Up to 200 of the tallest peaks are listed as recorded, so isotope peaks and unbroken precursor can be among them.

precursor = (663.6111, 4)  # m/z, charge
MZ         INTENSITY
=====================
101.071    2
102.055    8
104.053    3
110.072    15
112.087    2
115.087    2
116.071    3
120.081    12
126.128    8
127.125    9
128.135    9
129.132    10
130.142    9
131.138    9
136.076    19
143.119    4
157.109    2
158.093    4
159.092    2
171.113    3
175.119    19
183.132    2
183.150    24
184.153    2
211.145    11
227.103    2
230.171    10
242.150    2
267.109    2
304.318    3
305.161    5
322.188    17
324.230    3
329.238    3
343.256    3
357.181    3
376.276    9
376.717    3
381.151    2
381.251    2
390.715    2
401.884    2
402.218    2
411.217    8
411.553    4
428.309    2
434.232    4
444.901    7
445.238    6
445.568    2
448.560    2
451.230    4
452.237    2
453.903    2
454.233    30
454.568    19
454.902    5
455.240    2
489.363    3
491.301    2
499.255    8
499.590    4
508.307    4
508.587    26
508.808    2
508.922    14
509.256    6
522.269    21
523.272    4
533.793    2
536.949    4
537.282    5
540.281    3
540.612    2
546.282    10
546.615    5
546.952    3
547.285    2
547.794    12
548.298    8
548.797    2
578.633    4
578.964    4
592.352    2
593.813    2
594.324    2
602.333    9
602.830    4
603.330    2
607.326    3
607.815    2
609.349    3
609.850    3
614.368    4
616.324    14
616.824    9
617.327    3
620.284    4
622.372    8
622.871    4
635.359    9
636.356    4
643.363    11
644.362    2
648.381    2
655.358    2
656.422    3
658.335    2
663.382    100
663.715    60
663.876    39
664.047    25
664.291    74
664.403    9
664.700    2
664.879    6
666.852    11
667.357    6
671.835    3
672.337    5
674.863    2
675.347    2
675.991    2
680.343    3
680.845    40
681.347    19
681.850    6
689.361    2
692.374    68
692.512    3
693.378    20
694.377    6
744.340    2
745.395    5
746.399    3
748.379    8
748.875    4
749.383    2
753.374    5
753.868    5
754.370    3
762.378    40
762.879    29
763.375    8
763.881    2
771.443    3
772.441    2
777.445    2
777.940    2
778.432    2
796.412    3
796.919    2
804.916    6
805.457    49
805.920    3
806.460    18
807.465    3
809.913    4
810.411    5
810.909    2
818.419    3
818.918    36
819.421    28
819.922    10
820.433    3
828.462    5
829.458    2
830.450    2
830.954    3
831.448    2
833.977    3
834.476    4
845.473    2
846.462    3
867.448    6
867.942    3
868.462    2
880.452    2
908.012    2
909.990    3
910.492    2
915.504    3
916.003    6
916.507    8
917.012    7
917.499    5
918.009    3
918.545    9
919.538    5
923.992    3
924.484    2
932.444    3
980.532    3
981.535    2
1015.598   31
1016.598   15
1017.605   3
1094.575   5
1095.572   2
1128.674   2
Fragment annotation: y1 +R 175.119 | y2 +F 322.188 | y3 +E 451.230 | y4 +A 522.269 | y6 +GL 692.374 | y7 +L 805.457 | y8 +I 918.545 | y9 +P 1015.598 | y9²⁺ 508.307 | y10 +L 1128.674 | b1 +(tmt)-I 343.256 | b4 +AND 643.363 | b5²⁺ +H 390.715 | b6 +S 867.448 | b6²⁺ 434.232 | b7 +L 980.532 | b8 +N 1094.575 | b8²⁺ 547.794 | b9²⁺ +H 616.324 | b9³⁺ 411.217 | b10²⁺ +E 680.845 | b10³⁺ 454.233 | b11²⁺ +Y 762.378 | b11³⁺ 508.587 | b12²⁺ +L 818.918 | b12³⁺ 546.282 | b13³⁺ +P 578.633 | b14²⁺ +I 923.992 | y1-H2O 157.109 | y1-NH3 158.093 | y2-NH3 305.161 | y6-NH3 675.347 | b9-NH3²⁺ 607.815 | b10-H2O²⁺ 671.835 | b10-NH3²⁺ 672.337 | b11-H2O²⁺ 753.374 | b11-NH3²⁺ 753.868 | b12-H2O²⁺ 809.913 | b12-NH3²⁺ 810.411 | LG-CO internal 143.119 | LG internal 171.113 | LP-CO internal 183.150 | LP internal 211.145 | GLA internal 242.150 | HE internal 267.109 | LPI internal 324.230 | NHE internal 381.151 | PILG internal 381.251 | Imm-E 102.055 | Imm-H 110.072 | Imm-R-NH3 112.087 | Imm-F 120.081 | Imm-Y 136.076 | cleaved tag 230.171 | reporter 126.128 | reporter 127.125 | reporter 128.135 | reporter 129.132 | reporter 130.142 | reporter 131.138 | LP-CO internal M+1 184.153 | b9³⁺ M+1 411.553 | y3 M+1 452.237 | b10³⁺ M+1 454.568 | b10³⁺ M+2 454.902 | b10³⁺ M+3 455.240 | y9²⁺ M+1 508.808 | b11³⁺ M+1 508.922 | b11³⁺ M+2 509.256 | y4 M+1 523.272 | b12³⁺ M+1 546.615 | b12³⁺ M+2 546.952 | b12³⁺ M+3 547.285 | b8²⁺ M+1 548.298 | b8²⁺ M+2 548.797 | b13³⁺ M+1 578.964 | b9²⁺ M+1 616.824 | b9²⁺ M+2 617.327 | b4 M+1 644.362 | b10²⁺ M+1 681.347 | b10²⁺ M+2 681.850 | y6 M+1 693.378 | y6 M+2 694.377 | b11-NH3²⁺ M+1 754.370 | b11²⁺ M+1 762.879 | b11²⁺ M+2 763.375 | b11²⁺ M+3 763.881 | y7 M+1 806.460 | y7 M+2 807.465 | b12-NH3²⁺ M+1 810.909 | b12²⁺ M+1 819.421 | b12²⁺ M+2 819.922 | b7 M+1 981.535 | y9 M+1 1016.598 | y9 M+2 1017.605 | b8 M+1 1095.572
Suggested sequence: (tmt)-IANDHSLNHEYLPILGLAEFR [0.99]
Elemental formula: C118[13C]4H188N31[15N]O34; Precursor mass error: +3.1 ppm; Explained intensity: 60%; Cleavages seen: 17 of 20; Stretches of unproven order: A2-D4, G16-L17

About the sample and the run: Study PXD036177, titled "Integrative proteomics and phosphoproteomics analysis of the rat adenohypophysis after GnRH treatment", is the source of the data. organism=Rattus norvegicus. Experimental condition: material: adenohypophysis; multiplexed conditions: negative control and GnRH (gonadorelin) treated. Proteins were subjected to digestion with trypsin. Mass spectrometer Q Exactive HF, fragmentation HCD.